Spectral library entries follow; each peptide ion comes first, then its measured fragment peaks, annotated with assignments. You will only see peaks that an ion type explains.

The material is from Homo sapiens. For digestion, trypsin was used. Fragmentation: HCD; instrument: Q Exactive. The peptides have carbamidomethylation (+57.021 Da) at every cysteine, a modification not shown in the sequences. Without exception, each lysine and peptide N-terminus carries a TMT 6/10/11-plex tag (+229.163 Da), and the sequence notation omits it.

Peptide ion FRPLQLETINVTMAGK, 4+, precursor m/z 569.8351
<peaks>
1) productMz:101.071; h:294; annotation:immonium Q
2) productMz:104.053; h:209; annotation:immonium M
3) productMz:120.081; h:426; annotation:immonium F
4) productMz:230.170; h:999; annotation:whole tag
5) productMz:376.276; h:639; annotation:y1
6) productMz:433.298; h:762; annotation:y2
7) productMz:504.335; h:717; annotation:y3
8) productMz:557.335; h:310; annotation:b7^2
9) productMz:598.856; h:219; annotation:b8-H2O^2
10) productMz:599.343; h:134; annotation:b8-NH3^2
11) productMz:607.859; h:709; annotation:b8^2
12) productMz:635.375; h:361; annotation:y4
13) productMz:655.395; h:129; annotation:b9-H2O^2
14) productMz:664.403; h:348; annotation:b9^2
15) productMz:721.422; h:771; annotation:b10^2
</peaks>
Confidence: 99%

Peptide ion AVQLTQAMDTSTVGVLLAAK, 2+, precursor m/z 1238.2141
<peaks>
1) productMz:230.171; h:999; annotation:whole tag
2) productMz:273.213; h:174; annotation:a1
3) productMz:301.208; h:564; annotation:b1
4) productMz:372.282; h:150; annotation:a2
5) productMz:376.277; h:613; annotation:y1
6) productMz:400.279; h:507; annotation:b2
7) productMz:447.314; h:529; annotation:y2
8) productMz:518.350; h:558; annotation:y3
9) productMz:528.336; h:917; annotation:b3
10) productMz:613.426; h:190; annotation:y4-H2O
11) productMz:631.435; h:427; annotation:y4
12) productMz:641.420; h:600; annotation:b4
13) productMz:742.467; h:402; annotation:b5
14) productMz:744.520; h:408; annotation:y5
15) productMz:852.516; h:146; annotation:b6-H2O
16) productMz:870.525; h:453; annotation:b6
17) productMz:900.606; h:486; annotation:y7
18) productMz:941.563; h:484; annotation:b7
19) productMz:999.685; h:137; annotation:y8
20) productMz:1072.607; h:257; annotation:b8
21) productMz:1229.713; h:133; annotation:precursor-NH3^2
22) productMz:1403.827; h:143; annotation:y12
</peaks>
Confidence: 99%

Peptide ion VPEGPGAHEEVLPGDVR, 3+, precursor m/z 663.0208
<peaks>
1) productMz:110.072; h:899; annotation:immonium H
2) productMz:112.088; h:62; annotation:immonium R-NH3
3) productMz:158.093; h:124; annotation:y1-NH3
4) productMz:175.119; h:419; annotation:y1
5) productMz:230.171; h:606; annotation:whole tag
6) productMz:267.109; h:83; annotation:int HE
7) productMz:270.109; h:109; annotation:int PGD
8) productMz:274.188; h:999; annotation:y2
9) productMz:301.245; h:169; annotation:a1
10) productMz:329.240; h:356; annotation:b1
11) productMz:487.768; h:151; annotation:b8^2
12) productMz:526.264; h:83; annotation:y5-NH3
13) productMz:543.289; h:211; annotation:y5
14) productMz:552.290; h:195; annotation:b9^2
15) productMz:555.335; h:101; annotation:b3
16) productMz:612.357; h:182; annotation:b4
17) productMz:616.811; h:296; annotation:b10^2
18) productMz:656.377; h:97; annotation:y6
19) productMz:755.444; h:106; annotation:y7
20) productMz:766.433; h:165; annotation:b6
21) productMz:809.470; h:127; annotation:a7
22) productMz:837.470; h:340; annotation:b7
23) productMz:884.488; h:154; annotation:y8
24) productMz:1013.530; h:171; annotation:y9
25) productMz:1150.584; h:66; annotation:y10
</peaks>
Confidence: 99%